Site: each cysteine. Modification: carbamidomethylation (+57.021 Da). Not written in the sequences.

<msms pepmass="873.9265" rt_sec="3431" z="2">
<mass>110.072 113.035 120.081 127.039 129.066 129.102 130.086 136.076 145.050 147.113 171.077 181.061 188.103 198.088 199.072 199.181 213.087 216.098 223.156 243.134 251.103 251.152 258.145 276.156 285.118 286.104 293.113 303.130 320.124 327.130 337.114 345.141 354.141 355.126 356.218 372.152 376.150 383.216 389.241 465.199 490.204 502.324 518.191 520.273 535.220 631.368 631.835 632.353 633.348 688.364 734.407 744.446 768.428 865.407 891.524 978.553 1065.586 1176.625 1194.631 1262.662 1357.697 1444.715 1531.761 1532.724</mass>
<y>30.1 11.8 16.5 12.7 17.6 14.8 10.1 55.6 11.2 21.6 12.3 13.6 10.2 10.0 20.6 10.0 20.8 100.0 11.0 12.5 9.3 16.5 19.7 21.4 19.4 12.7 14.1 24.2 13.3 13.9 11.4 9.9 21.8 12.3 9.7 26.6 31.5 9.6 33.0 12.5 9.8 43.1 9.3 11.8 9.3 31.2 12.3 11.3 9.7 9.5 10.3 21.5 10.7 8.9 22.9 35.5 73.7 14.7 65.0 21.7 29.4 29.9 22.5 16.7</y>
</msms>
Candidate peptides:
  TNSSYESSFLELLEK (prob. 99%)
Error: +1.4 ppm | Intensity explained: 67% | Protein match: Surfactant-associated protein 2 (SFTA2, Q6UW10) | Observed mass: 1745.838 Da
Fragment assignments: F immonium 120.081, y_1-H2O+ 129.102, y_1-NH3+ 130.086, Y immonium 136.076, y_1+ 147.113, a_2+ 188.103, b_2-H2O+ 198.088, b_2-NH3+ 199.072, b_2+ 216.098, int LE 243.134, int SY 251.103, y_2-H2O+ 258.145, y_2+ 276.156, b_3-H2O+ 285.118, b_3-NH3+ 286.104, int YE 293.113, b_3+ 303.130, int LEL 356.218, b_4-H2O+ 372.152, y_3+ 389.241, y_4+ 502.324, b_5-H2O+ 535.220, y_5+ 631.368, y_6+ 744.446, precursor-NH3++ 865.407, y_7+ 891.524, y_8+ 978.553, y_9+ 1065.586, y_10-H2O+ 1176.625, y_10+ 1194.631, y_11+ 1357.697, y_12+ 1444.715, y_13+ 1531.761

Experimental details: The sample analysed here came from Homo sapiens. Fragmentation was carried out by HCD.